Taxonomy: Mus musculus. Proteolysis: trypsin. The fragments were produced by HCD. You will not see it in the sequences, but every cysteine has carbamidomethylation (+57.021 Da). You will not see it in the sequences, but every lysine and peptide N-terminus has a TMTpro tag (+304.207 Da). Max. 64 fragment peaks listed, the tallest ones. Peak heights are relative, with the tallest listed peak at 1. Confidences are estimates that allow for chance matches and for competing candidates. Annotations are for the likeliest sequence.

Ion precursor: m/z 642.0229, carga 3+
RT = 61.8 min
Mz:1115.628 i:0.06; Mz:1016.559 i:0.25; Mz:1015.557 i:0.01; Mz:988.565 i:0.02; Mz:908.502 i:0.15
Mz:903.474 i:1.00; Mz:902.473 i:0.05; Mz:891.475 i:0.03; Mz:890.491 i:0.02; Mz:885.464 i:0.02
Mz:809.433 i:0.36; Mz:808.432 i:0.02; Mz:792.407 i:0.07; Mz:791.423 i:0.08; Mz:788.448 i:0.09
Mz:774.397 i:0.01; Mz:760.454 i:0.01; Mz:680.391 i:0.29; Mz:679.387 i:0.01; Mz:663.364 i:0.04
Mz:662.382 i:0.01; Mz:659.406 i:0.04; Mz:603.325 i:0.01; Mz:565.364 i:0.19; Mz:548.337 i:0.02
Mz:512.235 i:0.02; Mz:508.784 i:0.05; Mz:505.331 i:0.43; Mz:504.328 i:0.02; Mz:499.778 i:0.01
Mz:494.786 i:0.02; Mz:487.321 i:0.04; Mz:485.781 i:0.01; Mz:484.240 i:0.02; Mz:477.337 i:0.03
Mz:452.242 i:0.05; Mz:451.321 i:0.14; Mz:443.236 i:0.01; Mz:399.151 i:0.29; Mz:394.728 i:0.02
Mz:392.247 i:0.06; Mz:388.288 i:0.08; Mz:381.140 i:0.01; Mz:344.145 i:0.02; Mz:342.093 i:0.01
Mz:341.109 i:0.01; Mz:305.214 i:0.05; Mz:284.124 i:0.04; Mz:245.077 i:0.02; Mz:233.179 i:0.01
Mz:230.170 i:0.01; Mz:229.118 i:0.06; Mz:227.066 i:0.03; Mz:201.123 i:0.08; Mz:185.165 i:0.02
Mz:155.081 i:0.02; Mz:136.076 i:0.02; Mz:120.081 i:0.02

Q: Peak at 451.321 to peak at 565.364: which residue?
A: The gap is 114.043, which matches asparagine (N), residue mass 114.043.

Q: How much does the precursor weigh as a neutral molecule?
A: 1923.047 Da. Working: subtract the proton mass 1.00728 from the m/z, then multiply by 3.

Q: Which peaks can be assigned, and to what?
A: [(451.321, "y1"), (565.364, "y2"), (680.391, "y3"), (809.433, "y4"), (908.502, "y5"), (392.247, "b1"), (505.331, "b2"), (659.406, "b4"), (788.448, "b5"), (903.474, "b6"), (1016.559, "b7"), (1115.628, "b8"), (548.337, "y2-NH3"), (662.382, "y3-H2O"), (663.364, "y3-NH3"), (791.423, "y4-H2O"), (792.407, "y4-NH3"), (890.491, "y5-H2O"), (891.475, "y5-NH3"), (487.321, "b2-H2O"), (885.464, "b6-H2O"), (477.337, "a2"), (760.454, "a5"), (988.565, "a7"), (155.081, "int. PG"), (201.123, "int. DI-CO"), (227.066, "int. ED-H2O"), (229.118, "int. DI"), (245.077, "int. ED"), (284.124, "int. PGE"), (344.145, "int. VED"), (399.151, "int. PGED"), (512.235, "int. PGEDI"), (305.214, "cleaved tag")]

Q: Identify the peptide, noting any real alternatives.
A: SLPGEDIVEDNK
Estimated probability: 99%

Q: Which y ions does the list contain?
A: y1, y2, y3, y4 and y5.

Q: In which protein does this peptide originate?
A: Potassium voltage-gated channel subfamily KQT member 2 (Kcnq2, Q9Z351), residues 483 to 494.

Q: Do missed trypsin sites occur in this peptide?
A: No site was missed.

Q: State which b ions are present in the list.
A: b1, b2, b4, b5, b6, b7 and b8.